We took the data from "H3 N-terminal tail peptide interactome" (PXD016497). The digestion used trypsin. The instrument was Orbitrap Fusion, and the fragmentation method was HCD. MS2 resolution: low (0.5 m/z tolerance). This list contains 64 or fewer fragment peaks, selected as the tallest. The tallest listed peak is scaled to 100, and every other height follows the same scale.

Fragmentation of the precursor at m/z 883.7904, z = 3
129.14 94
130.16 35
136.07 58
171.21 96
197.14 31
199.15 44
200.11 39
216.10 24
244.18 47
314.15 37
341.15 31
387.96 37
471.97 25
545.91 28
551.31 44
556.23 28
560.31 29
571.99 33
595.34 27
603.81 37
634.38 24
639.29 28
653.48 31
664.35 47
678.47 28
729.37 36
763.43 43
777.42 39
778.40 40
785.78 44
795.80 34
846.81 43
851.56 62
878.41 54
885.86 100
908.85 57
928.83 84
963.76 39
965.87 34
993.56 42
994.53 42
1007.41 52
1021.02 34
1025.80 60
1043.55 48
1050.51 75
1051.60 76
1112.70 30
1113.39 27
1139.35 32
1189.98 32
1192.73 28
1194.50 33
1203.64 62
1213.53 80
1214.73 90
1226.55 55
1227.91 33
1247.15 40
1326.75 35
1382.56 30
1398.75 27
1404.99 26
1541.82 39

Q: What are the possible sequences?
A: {"VVDGSKFDEFKALYGDTLITGFAR": "almost certain, 99%"}

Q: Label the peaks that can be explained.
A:
171.21  a2
1213.53  y11
1050.51  y10
136.07  Y immonium
1226.55  y22++
878.41  y8
664.35  y6
551.31  y5
199.15  b2
763.43  y14++
993.56  y9 or b18++
777.42  y7
314.15  b3
1326.75  y12
197.14  y3++
595.34  y16-H2O+++

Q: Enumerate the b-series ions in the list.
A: b2 and b3.

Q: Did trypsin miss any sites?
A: The enzyme failed to cut after K6 and K11, giving a count of 2.

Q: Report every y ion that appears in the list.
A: y3, y5, y6, y7, y8, y10, y11, y12, y14 and y22.

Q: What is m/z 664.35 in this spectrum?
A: m/z 664.35 is identified as y6, representing the last 6 residues (ITGFAR), charge 1+.